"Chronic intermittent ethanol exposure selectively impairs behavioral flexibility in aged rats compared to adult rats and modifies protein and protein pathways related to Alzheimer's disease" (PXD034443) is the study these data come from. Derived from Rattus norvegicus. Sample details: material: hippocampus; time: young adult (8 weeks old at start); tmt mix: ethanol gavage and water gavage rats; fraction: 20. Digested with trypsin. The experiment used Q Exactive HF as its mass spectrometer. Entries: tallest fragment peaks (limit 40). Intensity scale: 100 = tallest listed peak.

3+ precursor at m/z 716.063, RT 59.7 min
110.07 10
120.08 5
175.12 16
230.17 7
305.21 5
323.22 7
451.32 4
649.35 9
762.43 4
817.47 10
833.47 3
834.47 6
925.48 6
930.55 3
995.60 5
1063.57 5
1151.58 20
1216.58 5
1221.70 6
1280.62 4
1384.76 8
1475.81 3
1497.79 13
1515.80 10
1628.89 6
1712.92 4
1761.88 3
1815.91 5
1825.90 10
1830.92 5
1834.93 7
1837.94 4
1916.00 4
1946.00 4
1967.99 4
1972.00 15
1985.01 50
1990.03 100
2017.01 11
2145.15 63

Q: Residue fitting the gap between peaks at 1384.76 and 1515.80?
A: The spacing comes out at 131.04. That corresponds to methionine (M), residue mass 131.04.

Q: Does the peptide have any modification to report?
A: Yes; a TMTpro tag on the N-terminus and a TMTpro tag on K2.

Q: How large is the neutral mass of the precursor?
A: (m/z − 1.00728) × 3 = 2145.167 Da.

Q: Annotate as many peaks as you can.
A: y1 (175.12), y6 (762.43), y7 (925.48), y9 (1151.58), y10 (1280.62), y11 (1712.92), b3 (995.60), b5 (1221.70), b6 (1384.76), b7 (1515.80), b8 (1628.89), b7-H2O (1497.79), tag ion (305.21)

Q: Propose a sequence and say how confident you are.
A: (tmtpro)-EK(tmtpro)EPEYMLLTER, 99%

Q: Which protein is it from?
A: Double-stranded RNA-binding protein Staufen homolog 1 (Stau1, Q66HP4), residues 277 to 288.

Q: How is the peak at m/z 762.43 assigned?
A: The ion at m/z 762.43 is y6, corresponding to the last 6 residues (MLLTER), charge 1+.

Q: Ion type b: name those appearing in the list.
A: b3, b5, b6, b7 and b8.

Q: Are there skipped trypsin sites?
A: The missed-cleavage count is 1, with no cut after K2.